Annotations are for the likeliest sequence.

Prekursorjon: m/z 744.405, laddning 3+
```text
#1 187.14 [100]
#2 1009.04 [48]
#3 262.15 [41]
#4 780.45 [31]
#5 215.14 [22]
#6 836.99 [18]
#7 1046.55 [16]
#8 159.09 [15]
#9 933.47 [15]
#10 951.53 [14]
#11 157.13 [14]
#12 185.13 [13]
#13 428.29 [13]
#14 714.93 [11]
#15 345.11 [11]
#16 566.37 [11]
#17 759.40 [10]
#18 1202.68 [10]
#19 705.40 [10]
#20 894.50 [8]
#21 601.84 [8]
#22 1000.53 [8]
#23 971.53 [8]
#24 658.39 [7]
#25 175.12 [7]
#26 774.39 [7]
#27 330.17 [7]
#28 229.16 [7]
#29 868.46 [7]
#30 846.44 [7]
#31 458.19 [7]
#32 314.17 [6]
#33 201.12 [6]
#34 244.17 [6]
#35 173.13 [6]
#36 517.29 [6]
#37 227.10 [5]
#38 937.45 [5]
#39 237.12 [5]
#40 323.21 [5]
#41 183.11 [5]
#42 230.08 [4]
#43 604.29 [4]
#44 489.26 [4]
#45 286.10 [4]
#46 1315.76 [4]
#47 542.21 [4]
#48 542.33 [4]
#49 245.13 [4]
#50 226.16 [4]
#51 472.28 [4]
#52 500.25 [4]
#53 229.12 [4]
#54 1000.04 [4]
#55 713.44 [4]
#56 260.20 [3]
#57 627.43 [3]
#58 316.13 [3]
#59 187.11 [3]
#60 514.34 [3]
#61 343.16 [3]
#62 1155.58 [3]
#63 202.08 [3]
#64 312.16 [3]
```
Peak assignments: y1+ at 175.12, y11+ at 1202.68, y11++ at 601.84, y12+ at 1315.76, y12++ at 658.39, y13++ at 714.93, y14++ at 780.45, y15++ at 836.99, y16++ at 894.50, y17++ at 951.53, y18++ at 1009.04, b2+ at 215.14, b3+ at 330.17, y18-H2O++ at 1000.04, y18-NH3++ at 1000.53, b3-H2O+ at 312.16, b5-NH3+ at 542.21, a2+ at 187.14, int. LS-CO at 173.13, int. LS-H2O at 183.11, int. LS at 201.12, int. DN-CO at 202.08, int. LD at 229.12, int. DN at 230.08, int. P(+15.99)VT at 314.17, int. LDN at 343.16, int. DND at 345.11, int. LDND at 458.19
Peptide candidates: {"TLDNDIMLIKLSSP(+15.99)VTLN(+0.98)AR": "75%", "something else": "25%"}
Precursor neutral mass: 2230.193 Da

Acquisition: Protein cleavage by trypsin. Precursors were fragmented using HCD; instrument: Q Exactive HF.